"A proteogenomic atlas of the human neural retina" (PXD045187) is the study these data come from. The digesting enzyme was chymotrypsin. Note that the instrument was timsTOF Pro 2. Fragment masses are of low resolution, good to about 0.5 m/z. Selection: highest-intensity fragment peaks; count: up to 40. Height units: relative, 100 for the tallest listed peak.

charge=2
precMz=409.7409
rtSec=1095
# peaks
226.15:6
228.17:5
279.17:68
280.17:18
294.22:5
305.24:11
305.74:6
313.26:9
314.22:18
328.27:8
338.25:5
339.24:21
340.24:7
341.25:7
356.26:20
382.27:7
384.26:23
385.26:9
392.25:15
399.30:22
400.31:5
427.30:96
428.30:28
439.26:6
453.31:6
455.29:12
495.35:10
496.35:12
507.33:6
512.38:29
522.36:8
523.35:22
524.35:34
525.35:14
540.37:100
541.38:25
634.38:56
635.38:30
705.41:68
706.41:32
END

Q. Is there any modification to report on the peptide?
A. Nope.

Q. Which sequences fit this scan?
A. LAKNLPY
Confidence: very strong, 99%

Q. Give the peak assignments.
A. [(279.17, "y2"), (313.26, "b3"), (392.25, "y3"), (399.30, "a4"), (427.30, "b4"), (428.30, "b4 isotope"), (512.38, "a5"), (522.36, "b5-H2O"), (523.35, "b5-NH3"), (540.37, "b5"), (541.38, "b5 isotope"), (634.38, "y5"), (635.38, "y5 isotope"), (705.41, "y6"), (706.41, "y6 isotope")]